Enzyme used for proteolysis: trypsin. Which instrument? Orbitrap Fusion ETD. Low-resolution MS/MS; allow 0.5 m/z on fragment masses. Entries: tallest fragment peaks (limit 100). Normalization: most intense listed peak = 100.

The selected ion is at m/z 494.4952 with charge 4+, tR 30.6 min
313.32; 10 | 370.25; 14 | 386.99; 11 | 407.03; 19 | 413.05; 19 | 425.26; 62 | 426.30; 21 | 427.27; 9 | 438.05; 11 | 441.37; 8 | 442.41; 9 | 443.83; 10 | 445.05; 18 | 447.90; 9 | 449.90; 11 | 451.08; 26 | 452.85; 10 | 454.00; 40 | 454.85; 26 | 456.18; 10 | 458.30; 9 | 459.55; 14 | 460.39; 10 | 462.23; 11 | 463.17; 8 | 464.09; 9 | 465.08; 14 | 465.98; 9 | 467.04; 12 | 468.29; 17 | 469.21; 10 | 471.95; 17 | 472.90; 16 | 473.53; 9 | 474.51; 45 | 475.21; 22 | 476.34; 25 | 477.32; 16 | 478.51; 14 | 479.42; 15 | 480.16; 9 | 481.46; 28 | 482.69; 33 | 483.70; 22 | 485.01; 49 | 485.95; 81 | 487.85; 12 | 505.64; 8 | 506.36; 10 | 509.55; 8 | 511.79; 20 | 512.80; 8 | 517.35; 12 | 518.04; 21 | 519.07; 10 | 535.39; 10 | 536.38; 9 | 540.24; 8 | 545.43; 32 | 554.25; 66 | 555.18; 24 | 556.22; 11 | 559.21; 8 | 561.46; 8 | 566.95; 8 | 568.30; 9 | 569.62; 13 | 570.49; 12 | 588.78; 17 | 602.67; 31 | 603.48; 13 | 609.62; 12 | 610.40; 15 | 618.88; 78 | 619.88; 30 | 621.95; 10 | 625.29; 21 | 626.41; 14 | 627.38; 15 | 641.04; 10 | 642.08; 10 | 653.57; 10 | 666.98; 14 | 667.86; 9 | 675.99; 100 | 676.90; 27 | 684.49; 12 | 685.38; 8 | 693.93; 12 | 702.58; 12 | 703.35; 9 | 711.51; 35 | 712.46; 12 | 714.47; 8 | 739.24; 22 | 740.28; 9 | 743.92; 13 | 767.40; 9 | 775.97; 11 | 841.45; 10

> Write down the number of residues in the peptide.
17 residues.

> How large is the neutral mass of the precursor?
Neutral mass: 1973.952 Da; formula: (m/z − 1.00728) × 4.

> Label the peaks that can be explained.
425.26 y3 +FMK, 554.25 y4 +E, 625.29 y5 +A, 739.24 y6 +N, 559.21 b5, 618.88 b11^2+, 675.99 b12^2+ +N, 711.51 b13^2+ +A, 775.97 b14^2+ +E, 545.43 b10-H2O^2+, 426.30 y3 13C, 555.18 y4 13C, 740.28 y6 13C

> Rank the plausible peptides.
1) EATKEVHIQAENAEFMK, 0.99

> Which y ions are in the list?
y3, y4, y5 and y6.